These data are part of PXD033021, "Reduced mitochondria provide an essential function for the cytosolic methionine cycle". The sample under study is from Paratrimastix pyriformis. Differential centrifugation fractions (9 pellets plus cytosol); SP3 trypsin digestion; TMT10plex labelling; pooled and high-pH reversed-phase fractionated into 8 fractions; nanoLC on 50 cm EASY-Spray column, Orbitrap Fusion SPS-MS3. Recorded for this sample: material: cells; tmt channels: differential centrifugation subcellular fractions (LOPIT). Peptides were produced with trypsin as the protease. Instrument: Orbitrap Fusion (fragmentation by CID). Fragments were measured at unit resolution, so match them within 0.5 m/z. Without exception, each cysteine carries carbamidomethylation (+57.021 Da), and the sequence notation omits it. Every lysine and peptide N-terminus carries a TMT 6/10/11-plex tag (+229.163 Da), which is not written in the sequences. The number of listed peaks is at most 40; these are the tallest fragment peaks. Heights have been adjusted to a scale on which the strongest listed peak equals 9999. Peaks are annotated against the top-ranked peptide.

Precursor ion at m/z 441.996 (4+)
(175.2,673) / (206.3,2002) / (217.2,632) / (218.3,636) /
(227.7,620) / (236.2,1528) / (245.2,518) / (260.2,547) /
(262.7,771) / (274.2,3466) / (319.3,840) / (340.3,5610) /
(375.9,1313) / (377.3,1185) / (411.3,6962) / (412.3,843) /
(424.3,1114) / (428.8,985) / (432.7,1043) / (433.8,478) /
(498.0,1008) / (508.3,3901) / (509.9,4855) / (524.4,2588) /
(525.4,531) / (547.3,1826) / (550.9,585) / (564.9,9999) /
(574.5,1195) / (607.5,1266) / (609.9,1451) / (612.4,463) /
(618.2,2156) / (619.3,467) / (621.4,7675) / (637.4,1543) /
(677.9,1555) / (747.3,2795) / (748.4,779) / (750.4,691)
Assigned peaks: 175.2 = y1 +R | 274.2 = y2 +V | 411.3 = y3 +H | 206.3 = y3^2 | 524.4 = y4 +L | 262.7 = y4^2 | 637.4 = y5 +I | 319.3 = y5^2 | 750.4 = y6 +L | 375.9 = y6^2 | 509.9 = y8^2 +HM | 340.3 = y8^3 | 574.5 = y9^2 +E | 609.9 = y10^2 +A | 547.3 = b2 +WM | 747.3 = b4 +AE | 508.3 = b6^2 +HM | 564.9 = b7^2 +L | 621.4 = b8^2 +I | 677.9 = b9^2 +L | 498.0 = b10^3 +H | 612.4 = b8-H2O^2 | 412.3 = y3 iso1 | 525.4 = y4 iso1 | 748.4 = b4 iso1
Possible peptides:
1. WMAEHMLILHVR, 99%
PTMs: only the fixed ones
Molecular formula: C78[13C]4H130N21[15N]O17S2
Theoretical neutral mass: 1763.9530 Da
Bonds covered: 9 of 11
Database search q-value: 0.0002
Source protein: phosphoenolpyruvate carboxykinase (GTP) (PAPYR_1883, A0ABQ8UUK3)
Protein positions: 314-325
Measured neutral mass: 1763.955 Da